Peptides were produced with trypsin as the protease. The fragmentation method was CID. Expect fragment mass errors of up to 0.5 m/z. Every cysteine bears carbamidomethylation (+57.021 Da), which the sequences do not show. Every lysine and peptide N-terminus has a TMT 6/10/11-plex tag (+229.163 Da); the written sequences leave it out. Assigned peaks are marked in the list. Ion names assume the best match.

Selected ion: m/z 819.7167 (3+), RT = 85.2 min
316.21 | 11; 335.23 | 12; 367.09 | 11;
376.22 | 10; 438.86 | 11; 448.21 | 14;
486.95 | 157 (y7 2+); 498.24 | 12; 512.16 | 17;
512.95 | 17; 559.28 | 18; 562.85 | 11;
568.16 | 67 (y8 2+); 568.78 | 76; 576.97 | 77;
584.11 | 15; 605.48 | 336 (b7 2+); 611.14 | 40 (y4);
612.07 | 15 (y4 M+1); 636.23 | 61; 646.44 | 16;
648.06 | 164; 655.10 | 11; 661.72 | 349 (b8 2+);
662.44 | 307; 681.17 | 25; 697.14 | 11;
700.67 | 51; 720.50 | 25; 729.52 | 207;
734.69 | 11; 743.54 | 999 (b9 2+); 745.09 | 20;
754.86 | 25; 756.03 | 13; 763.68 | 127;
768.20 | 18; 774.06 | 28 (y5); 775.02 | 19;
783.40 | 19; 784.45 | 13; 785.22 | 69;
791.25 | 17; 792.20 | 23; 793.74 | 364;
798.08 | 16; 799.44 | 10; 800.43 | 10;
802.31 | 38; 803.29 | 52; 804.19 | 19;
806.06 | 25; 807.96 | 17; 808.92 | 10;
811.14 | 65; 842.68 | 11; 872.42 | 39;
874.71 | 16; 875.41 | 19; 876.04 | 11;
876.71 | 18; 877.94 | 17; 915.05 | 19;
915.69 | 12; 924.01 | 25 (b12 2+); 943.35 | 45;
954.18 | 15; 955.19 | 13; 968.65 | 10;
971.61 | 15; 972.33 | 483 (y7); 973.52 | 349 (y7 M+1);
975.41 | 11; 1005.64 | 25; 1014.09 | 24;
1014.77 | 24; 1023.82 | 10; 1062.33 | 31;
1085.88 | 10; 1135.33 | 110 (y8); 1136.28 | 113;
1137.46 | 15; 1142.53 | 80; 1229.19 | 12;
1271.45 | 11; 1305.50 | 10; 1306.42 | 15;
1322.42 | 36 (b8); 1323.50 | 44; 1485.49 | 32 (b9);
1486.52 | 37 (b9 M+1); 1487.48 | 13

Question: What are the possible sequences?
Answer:
- HCWYFEGLYPTYYICR - 0.99

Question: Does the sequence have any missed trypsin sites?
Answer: None were missed.

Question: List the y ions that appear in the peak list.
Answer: y4, y5, y7 and y8.

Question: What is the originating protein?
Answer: WW domain binding protein VOPP1 (Vopp1, Q8R1C3), residues 25 to 40.

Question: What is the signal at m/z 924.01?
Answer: m/z 924.01 is due to b12 2+, that is, the first 12 residues (HCWYFEGLYPTY), charge 2+.